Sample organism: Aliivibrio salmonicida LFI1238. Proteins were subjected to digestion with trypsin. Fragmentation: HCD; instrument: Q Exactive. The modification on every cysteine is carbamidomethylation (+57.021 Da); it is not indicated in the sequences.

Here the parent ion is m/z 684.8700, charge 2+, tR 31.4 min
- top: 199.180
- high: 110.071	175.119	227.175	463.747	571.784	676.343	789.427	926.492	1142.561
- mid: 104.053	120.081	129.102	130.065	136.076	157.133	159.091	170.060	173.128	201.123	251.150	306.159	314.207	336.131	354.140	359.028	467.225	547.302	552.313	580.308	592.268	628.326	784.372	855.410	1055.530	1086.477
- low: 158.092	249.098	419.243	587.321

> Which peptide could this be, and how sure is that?
LLSEHLEQLMR, 99%

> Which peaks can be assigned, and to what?
| m/z | ion |
|---|---|
| 104.053 | imm M |
| 110.071 | imm H |
| 158.092 | y1-NH3 |
| 173.128 | internal-LS-CO |
| 175.119 | y1 |
| 199.180 | a2 |
| 201.123 | internal-LS |
| 227.175 | b2 |
| 251.150 | internal-HL |
| 306.159 | y2 |
| 314.207 | b3 |
| 336.131 | internal-SEH-H2O |
| 354.140 | internal-SEH |
| 419.243 | y3 |
| 463.747 | y7 2+ |
| 467.225 | internal-LSEH |
| 547.302 | y4 |
| 552.313 | a5 |
| 571.784 | y9 2+ |
| 580.308 | b5 |
| 628.326 | y10 2+ |
| 676.343 | y5 |
| 789.427 | y6 |
| 926.492 | y7 |
| 1055.530 | y8 |
| 1142.561 | y9 |

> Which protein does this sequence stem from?
Uridine kinase (udk, B6EIY7), residues 77 to 87.

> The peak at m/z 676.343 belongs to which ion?
m/z 676.343 is identified as y5, representing the last 5 residues (EQLMR), charge 1+.

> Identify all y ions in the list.
y1, y2, y3, y4, y5, y6, y7, y8, y9 and y10.

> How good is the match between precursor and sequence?
The calculated value is m/z 684.8688, and the resulting error is +1.7 ppm.